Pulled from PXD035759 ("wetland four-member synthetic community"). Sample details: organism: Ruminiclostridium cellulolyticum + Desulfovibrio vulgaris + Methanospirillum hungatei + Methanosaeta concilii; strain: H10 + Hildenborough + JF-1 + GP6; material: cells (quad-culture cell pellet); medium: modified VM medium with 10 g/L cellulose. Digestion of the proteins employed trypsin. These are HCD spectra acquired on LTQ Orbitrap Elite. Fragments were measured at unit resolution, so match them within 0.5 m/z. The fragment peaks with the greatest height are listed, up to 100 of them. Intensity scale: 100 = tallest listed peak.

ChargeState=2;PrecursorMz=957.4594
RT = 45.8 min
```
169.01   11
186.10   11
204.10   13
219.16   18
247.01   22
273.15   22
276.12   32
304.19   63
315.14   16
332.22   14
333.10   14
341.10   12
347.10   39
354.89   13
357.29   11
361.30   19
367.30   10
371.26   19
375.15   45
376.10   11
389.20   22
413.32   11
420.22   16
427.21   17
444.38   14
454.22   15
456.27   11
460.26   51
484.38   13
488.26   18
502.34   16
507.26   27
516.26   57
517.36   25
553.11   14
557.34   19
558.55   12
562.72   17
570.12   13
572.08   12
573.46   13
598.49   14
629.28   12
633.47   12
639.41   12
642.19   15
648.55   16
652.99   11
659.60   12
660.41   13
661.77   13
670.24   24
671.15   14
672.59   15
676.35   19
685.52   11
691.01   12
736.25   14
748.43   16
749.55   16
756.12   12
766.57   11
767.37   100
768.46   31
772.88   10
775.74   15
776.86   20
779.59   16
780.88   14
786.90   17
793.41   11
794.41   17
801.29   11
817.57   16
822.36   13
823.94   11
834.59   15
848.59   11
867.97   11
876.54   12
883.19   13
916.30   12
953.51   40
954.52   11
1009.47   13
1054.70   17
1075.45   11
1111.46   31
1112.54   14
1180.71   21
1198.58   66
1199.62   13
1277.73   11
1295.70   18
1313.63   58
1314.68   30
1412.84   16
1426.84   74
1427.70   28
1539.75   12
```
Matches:
#1 VFGAILDSGTGEPYSSEGK | confident
PTMs: none
Formula: C84H128N20O31
Intensity explained: 47%
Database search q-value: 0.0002
Protein: Peptidase C45 acyl-coenzyme A:6-aminopenicillanic acid acyl-transferase (Ccel_3232, B8I0W6)
Position in protein: 219-237
Organism: Ruminiclostridium cellulolyticum
Precursor neutral mass: 1912.904 Da
Residues whose order the peaks leave open: V1-F2, G9-T10, G11-E12, G18-K19
Peak assignments:
mz,ion
186.10,y2-H2O
204.10,y2
219.16,a2
247.01,b2
276.12,a3
304.19,b3
315.14,y3-H2O
333.10,y3
357.29,b4-H2O
375.15,b4
376.10,b4 13C
420.22,y4
460.26,a5
488.26,b5
507.26,y5
573.46,a6
670.24,y6
767.37,y7
768.46,y7 13C
834.59,y17(2+)
953.51,y9
954.52,y9 13C
1111.46,y11
1112.54,y11 13C
1198.58,y12
1199.62,y12 13C
1313.63,y13
1314.68,y13 13C
1426.84,y14
1427.70,y14 13C
1539.75,y15